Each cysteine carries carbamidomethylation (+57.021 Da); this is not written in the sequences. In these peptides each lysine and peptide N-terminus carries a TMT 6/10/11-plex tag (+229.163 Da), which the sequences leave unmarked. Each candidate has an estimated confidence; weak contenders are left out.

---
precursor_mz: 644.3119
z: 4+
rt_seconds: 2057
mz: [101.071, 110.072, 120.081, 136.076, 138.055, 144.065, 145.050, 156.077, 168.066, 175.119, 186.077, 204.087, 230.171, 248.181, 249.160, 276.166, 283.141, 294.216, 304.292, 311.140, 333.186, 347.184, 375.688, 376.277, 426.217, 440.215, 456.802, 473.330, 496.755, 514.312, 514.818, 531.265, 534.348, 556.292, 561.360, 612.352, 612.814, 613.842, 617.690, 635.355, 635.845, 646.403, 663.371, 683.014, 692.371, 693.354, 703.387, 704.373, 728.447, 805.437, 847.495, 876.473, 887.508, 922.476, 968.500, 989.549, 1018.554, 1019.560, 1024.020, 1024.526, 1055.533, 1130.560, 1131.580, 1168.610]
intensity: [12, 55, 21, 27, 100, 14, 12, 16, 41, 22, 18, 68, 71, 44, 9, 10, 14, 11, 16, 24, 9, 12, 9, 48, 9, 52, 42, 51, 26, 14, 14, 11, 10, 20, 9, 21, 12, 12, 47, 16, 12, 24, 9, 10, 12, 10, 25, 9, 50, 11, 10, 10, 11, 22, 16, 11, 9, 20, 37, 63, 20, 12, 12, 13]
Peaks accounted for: H immonium at 110.07, Y immonium at 136.08, oxonium HexNAc fragment at 138.06, oxonium HexNAc fragment at 144.07, oxonium HexNAc-2H2O at 168.07, y1 at 175.12, oxonium HexNAc-H2O at 186.08, oxonium HexNAc at 204.09, tag ion at 230.17, y2 at 276.17, b3^2 at 347.18, b4^2 at 375.69, b5^2 at 440.22, b6^2 at 496.76, b7-18^2 at 531.27, b2 at 556.29, Y1^3 at 683.01, b3 at 693.35, Y0^2 at 922.48, Y1^2 at 1024.02, Y1^2 iso1 at 1024.53
First choice: YYHGELSYLN[+730.2644]VTR - 90%
Elemental formula: C110[13C]4H173N22[15N]O44 | Theoretical neutral mass: 2573.2111 Da | Error: +2.9 ppm | Explained intensity: 47% | Backbone bonds with an ion: 7 of 12 | From protein: Cathepsin D (Ctsd, P24268)

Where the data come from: The sample was taken from Rattus norvegicus. Sample details: material: adenohypophysis; multiplexed conditions: negative control and GnRH (gonadorelin) treated. The peptides result from digestion with trypsin. Peptides were fragmented with HCD and the spectra were recorded on Q Exactive HF.